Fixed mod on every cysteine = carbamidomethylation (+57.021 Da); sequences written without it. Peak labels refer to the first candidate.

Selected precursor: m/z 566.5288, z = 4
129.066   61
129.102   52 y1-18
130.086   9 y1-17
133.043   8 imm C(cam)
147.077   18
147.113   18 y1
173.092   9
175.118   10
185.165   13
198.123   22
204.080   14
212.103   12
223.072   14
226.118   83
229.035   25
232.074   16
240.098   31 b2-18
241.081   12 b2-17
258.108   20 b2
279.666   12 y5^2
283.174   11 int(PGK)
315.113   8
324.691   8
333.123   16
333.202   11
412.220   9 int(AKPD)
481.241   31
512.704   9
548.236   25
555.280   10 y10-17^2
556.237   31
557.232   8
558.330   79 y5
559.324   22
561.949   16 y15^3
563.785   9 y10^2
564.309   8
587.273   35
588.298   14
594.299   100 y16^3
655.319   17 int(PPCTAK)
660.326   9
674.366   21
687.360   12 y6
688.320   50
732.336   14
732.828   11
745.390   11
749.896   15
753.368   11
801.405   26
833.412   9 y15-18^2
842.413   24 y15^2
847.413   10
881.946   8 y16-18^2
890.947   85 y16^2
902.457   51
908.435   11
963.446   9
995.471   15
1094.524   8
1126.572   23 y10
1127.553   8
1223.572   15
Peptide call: EQPQPPCTAKPDQVEPGKEK, probable
Elemental formula: C96H155N27O34S | Precursor error: -4.0 ppm | Matched intensity: 41% | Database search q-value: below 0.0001 | Protein: Protein piccolo (PCLO, Q9Y6V0) | Residues: 1319-1338 | Organism: Homo sapiens | Neutral mass: 2262.086 Da | Residues whose order the peaks leave open: E1-Q2, P3-Q4, P6-K10, P11-V14, P16-E19
Probably mixed in: CATITPDEAR (2+), giving y1 175.118, b2 232.074, b3 333.123, y5 587.273, y6 688.320, y7 801.405, y8 902.457

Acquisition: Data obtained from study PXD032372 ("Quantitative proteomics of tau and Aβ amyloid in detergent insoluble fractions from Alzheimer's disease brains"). Sample origin: Homo sapiens. Protease for the digest: trypsin. Instrument and fragmentation method: Orbitrap Eclipse, HCD.